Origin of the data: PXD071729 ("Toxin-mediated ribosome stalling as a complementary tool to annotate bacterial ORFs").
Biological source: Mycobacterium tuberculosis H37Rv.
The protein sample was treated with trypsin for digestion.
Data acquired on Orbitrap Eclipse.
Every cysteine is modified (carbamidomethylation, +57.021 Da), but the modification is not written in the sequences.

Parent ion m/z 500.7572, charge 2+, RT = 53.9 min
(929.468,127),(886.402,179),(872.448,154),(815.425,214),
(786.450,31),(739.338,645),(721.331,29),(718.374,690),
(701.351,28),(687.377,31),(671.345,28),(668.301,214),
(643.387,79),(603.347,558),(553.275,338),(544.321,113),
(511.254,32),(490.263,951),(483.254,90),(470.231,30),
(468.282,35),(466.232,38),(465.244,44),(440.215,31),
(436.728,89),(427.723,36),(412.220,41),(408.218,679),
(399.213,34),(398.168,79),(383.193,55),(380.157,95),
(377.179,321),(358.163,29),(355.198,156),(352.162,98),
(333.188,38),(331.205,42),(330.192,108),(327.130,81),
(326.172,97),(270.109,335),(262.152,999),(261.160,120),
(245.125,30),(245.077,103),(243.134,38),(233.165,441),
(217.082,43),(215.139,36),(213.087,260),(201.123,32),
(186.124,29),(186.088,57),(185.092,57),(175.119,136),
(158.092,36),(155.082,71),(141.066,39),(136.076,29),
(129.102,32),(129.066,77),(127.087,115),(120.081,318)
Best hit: AGGPDILDSR
Reliability: 0.99
Mods: none
Elemental formula: C41H69N13O16
Calculated monoisotopic mass: 999.4985 Da
Species: Mycobacterium tuberculosis
Residues whose order the peaks leave open: none
Matched peaks: y1 (175.12); y2 (262.15); y3 (377.18); y4 (490.26); y5 (603.35); y6 (718.37); y7 (815.43); y7++ (408.22); y8 (872.45); y8++ (436.73); y9 (929.47); y9++ (465.24); b2 (129.07); b3 (186.09); b5 (398.17); b6 (511.25); y2-NH3 (245.13); y6-NH3 (701.35); y7-H2O++ (399.21); y8-H2O++ (427.72); b5-H2O (380.16); a3 (158.09); a6 (483.25); GP-CO internal (127.09); GP internal (155.08); PD-CO internal (185.09); PD internal (213.09); GPD internal (270.11); PDI internal (326.17); GGPD internal (327.13); GPDI internal (383.19)
Probably co-isolated: LFADGYTGR [z=2] - b2 (261.16); y3 (333.19); y5 (553.28); y6 (668.30); y7 (739.34); y8 (886.40)